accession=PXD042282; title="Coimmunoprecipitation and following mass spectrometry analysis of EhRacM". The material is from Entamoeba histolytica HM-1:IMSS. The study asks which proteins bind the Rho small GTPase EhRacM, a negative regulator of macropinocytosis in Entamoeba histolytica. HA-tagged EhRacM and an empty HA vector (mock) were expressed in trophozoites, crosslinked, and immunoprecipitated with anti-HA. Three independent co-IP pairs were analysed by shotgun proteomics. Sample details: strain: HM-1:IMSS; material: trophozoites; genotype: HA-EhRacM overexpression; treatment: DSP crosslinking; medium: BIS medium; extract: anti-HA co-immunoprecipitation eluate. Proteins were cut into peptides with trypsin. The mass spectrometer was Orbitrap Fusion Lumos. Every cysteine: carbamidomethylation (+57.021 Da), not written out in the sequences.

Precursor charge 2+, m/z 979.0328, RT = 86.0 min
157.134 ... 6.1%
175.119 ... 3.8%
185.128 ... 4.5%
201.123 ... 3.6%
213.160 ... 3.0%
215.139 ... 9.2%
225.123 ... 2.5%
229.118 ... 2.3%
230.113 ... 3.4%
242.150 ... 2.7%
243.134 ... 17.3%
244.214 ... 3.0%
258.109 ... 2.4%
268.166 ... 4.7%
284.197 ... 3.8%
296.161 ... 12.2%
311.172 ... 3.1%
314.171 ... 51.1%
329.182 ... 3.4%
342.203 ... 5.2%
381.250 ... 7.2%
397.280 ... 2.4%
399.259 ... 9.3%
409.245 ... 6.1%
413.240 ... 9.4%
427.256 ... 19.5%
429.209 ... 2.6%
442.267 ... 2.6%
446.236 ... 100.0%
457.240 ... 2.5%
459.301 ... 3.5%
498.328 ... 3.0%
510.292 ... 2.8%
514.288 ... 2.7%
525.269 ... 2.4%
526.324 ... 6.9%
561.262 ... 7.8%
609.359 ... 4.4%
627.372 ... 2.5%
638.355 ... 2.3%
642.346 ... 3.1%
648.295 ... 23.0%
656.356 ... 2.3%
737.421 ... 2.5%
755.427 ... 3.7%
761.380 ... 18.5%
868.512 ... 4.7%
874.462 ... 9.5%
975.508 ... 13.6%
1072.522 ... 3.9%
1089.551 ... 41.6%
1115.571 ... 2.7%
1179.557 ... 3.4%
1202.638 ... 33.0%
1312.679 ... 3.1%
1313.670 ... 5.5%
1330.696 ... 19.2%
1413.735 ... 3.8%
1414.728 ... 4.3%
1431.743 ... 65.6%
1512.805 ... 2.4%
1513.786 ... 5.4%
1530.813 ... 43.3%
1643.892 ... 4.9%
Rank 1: ELAIVTQLNTLISDPSSR
Reliability: confident, 99%
Alternative assignments: none close
Mods: none; Chemical formula: C84H145N23O30; Calculated monoisotopic mass: 1956.0528 Da; Precursor error: -0.9 ppm; Cleavages seen: 14 of 17; Protein match: DH domain-containing protein (EHI_158230, C4M2E2); Position in protein: 18-35; Species: Entamoeba histolytica; Stretches of unproven order: E1-L2, P15-S17
Annotation:
- internal LA-CO, 157.134
- y1, 175.119
- internal LA, 185.128
- internal VT, 201.123
- internal IV, 213.160
- a2, 215.139
- b2-H2O, 225.123
- internal TQ, 230.113
- internal QL, 242.150
- b2, 243.134
- internal AIV, 284.197
- b3-H2O, 296.161
- internal VTQ-H2O, 311.172
- b3, 314.171
- internal VTQ, 329.182
- internal LAIV, 397.280
- a4, 399.259
- b4-H2O, 409.245
- b4, 427.256
- y4-NH3, 429.209
- internal IVTQ, 442.267
- y4, 446.236
- internal TQLN, 457.240
- a5, 498.328
- b5, 526.324
- y5, 561.262
- b6-H2O, 609.359
- b6, 627.372
- y6, 648.295
- b7-H2O, 737.421
- b7, 755.427
- y7, 761.380
- b8, 868.512
- y8, 874.462
- y9, 975.508
- y10-NH3, 1072.522
- y10, 1089.551
- y11, 1202.638
- y12-H2O, 1312.679
- y12-NH3, 1313.670
- y12, 1330.696
- y13-H2O, 1413.735
- y13-NH3, 1414.728
- y13, 1431.743
- y14-H2O, 1512.805
- y14-NH3, 1513.786
- y14, 1530.813
- y15, 1643.892